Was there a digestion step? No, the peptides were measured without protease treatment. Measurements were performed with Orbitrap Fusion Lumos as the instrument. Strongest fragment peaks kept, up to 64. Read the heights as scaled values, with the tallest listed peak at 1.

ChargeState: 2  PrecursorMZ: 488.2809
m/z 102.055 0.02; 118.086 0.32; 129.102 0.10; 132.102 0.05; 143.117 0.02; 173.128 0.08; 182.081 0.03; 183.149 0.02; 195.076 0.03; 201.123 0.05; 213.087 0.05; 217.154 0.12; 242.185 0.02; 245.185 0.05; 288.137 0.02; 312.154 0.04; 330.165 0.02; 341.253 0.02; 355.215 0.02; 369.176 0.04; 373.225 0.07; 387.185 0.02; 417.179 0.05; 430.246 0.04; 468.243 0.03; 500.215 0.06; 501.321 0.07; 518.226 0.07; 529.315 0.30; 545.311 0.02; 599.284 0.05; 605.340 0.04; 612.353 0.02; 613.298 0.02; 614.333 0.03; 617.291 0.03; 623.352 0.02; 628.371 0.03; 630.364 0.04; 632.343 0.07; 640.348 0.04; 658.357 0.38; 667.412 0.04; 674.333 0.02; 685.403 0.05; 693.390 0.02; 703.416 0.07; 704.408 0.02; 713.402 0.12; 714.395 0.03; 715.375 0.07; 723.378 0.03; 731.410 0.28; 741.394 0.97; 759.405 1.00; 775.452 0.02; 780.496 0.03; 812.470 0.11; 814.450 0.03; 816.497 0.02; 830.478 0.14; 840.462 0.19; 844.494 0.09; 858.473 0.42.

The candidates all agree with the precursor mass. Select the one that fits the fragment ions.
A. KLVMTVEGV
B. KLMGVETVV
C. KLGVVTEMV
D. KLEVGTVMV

B

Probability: 99%
Explained peaks:
b7: 759.405
b7-H2O: 741.394
b8: 858.473
b6: 658.357
y1: 118.086
b5: 529.315
a7: 731.410
b8-H2O: 840.462
a8: 830.478
y2: 217.154
int TV-CO: 173.128
b3: 373.225
a5: 501.321
int TV: 201.123
int MGVE: 417.179
a6: 630.364
int VET-H2O: 312.154
b6-H2O: 640.348
b4: 430.246
b3-H2O: 355.215
b2: 242.185
int GVET: 387.185
int MGV: 288.137
int VET: 330.165
imm. E: 102.055